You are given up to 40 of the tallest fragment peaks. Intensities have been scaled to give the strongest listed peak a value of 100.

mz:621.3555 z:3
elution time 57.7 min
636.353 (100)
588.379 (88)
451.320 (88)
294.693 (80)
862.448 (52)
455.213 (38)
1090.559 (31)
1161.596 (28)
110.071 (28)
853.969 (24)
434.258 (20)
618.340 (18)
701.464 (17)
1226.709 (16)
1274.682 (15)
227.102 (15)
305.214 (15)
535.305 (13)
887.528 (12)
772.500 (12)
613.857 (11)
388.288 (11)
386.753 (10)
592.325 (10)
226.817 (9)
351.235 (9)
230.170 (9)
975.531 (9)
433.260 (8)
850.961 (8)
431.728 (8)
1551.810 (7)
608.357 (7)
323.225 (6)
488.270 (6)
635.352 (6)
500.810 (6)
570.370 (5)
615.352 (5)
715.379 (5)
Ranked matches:
1. (tmtpro)-ETTPELDALHK(tmtpro) [confident, 99%]
PTMs: a TMTpro tag on the N-terminus and a TMTpro tag on K11; Formula: C70[13C]14H138N16[15N]4O26; Calculated monoisotopic mass: 1861.0442 Da; Error: +0.2 ppm; Bonds covered: 9 of 10; Measured neutral mass: 1861.045 Da; Order taken from the database: P4-E5
Assignments:
636.353 (100) (b3)
588.379 (88) (y2)
451.320 (88) (y1)
294.693 (80) (y2++)
862.448 (52) (b5)
455.213 (38) (internal-PELD)
1090.559 (31) (b7)
1161.596 (28) (b8)
110.071 (28) (imm. H)
853.969 (24) (unknown)
434.258 (20) (b1)
618.340 (18) (b3-H2O)
701.464 (17) (y3)
1226.709 (16) (y8)
1274.682 (15) (b9)
227.102 (15) (internal-PE)
305.214 (15) (tag ion)
535.305 (13) (b2)
887.528 (12) (y5)
772.500 (12) (y4)
613.857 (11) (y8++)
388.288 (11) (unknown)
386.753 (10) (y4++)
592.325 (10) (unknown)
226.817 (9) (unknown)
351.235 (9) (y3++)
230.170 (9) (unknown)
975.531 (9) (b6)
433.260 (8) (unknown)
850.961 (8) (unknown)
431.728 (8) (unknown)
1551.810 (7) (unknown)
608.357 (7) (a3)
323.225 (6) (unknown)
488.270 (6) (unknown)
635.352 (6) (unknown)
500.810 (6) (y6++)
570.370 (5) (y2-H2O)
615.352 (5) (precursor-H2O+++)
715.379 (5) (unknown)

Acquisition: enzyme=trypsin. Spectra from Orbitrap Fusion Lumos.